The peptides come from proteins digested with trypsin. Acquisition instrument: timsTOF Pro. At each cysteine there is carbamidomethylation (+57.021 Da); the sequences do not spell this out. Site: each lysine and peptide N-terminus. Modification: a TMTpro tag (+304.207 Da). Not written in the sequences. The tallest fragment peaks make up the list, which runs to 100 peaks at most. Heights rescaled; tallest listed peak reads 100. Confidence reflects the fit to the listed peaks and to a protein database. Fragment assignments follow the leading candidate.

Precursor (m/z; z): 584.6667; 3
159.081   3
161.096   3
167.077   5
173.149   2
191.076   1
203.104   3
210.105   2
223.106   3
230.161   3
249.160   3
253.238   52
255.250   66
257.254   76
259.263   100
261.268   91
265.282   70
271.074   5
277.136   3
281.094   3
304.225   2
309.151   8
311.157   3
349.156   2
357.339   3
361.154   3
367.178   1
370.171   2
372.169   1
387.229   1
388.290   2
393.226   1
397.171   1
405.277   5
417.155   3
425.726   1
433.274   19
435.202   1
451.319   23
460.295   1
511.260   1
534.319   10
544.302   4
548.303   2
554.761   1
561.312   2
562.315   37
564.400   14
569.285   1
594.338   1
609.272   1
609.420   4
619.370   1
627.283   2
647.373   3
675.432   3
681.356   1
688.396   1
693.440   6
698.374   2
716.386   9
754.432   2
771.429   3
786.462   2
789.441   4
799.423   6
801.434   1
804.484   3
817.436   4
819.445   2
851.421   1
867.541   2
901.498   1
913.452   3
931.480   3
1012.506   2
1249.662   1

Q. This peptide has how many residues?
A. Its length is 10 residues.

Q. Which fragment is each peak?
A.
- 370.171: int(PGTN)
- 405.277: a1
- 433.274: b1
- 451.319: y1
- 534.319: a2
- 544.302: b2-H2O
- 562.315: b2
- 564.400: y2
- 675.432: y3-H2O
- 688.396: a4
- 693.440: y3
- 698.374: b4-H2O
- 716.386: b4
- 789.441: a5
- 799.423: b5-H2O
- 804.484: y4-NH3
- 817.436: b5
- 931.480: b6

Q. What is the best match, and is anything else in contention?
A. QEPGTNQEIK
How sure: 0.99

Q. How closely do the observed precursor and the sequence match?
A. We calculate m/z 584.6643, so the error is +4.1 ppm.

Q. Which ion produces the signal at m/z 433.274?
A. m/z 433.274 is due to b1, that is, the first residue (Q), charge 1+.

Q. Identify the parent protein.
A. Glutathione peroxidase (I79_009215, G3HF60), residues 110 to 119 (other genes whose proteins hold it: 2).